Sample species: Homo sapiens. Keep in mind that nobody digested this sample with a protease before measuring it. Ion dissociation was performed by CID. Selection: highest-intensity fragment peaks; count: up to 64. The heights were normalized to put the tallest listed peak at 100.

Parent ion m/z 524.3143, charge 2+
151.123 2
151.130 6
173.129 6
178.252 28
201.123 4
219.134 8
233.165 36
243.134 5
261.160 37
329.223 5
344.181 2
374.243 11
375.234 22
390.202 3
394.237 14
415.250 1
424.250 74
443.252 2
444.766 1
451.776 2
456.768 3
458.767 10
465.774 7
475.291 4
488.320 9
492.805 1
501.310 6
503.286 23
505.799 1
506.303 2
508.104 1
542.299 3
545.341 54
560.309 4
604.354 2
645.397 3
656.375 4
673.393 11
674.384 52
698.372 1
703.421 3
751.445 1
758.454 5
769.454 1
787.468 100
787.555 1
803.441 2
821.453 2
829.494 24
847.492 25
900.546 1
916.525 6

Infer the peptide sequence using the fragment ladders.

The precursor's neutral mass is 1046.614 Da, given m/z 524.3143 and charge 2+.

Reading from the C-terminal end, the y series starts at water plus a proton (19.018):
y2 219.134: +200.116 = a gap, perhaps L/I + S, or T + V
y3 375.234: +156.100 = R
y4 488.320: +113.086 = L/I
y5 545.341: +57.021 = G
y6 674.384: +129.043 = E
y7 787.468: +113.084 = L/I
y8 900.546: +113.078 = L/I
Remainder from the last y ion to MH+: 147.08 = F

b ions read from the N-terminal end; the starting point is a proton (1.007):
b2 261.160: +260.153 = a gap, perhaps F + L/I
b3 374.243: +113.083 = L/I
b4 503.286: +129.043 = E
b5 560.309: +57.023 = G
b6 673.393: +113.084 = L/I
b7 829.494: +156.101 = R
b8 916.525: +87.031 = S
Subtracting water and the last b ion from MH+: 113.09 = L/I

Result: FLLEGIRSL, 1046.612 Da (calculated). The steps do not tell L from I, so the letters chosen there are not shown by the ladders.

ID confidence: secure
Annotated peaks:
219.13: y2 +SL
375.23: y3 +R
488.32: y4 +I
545.34: y5 +G
674.38: y6 +E
787.47: y7 +L
394.24: y7++
900.55: y8 +L
261.16: b2 +FL
374.24: b3 +L
503.29: b4 +E
560.31: b5 +G
673.39: b6 +I
829.49: b7 +R
415.25: b7++
916.53: b8 +S
458.77: b8++
201.12: y2-H2O
656.38: y6-H2O
769.45: y7-H2O
542.30: b5-H2O
233.17: a2
475.29: a4
645.40: a6
243.13: int LE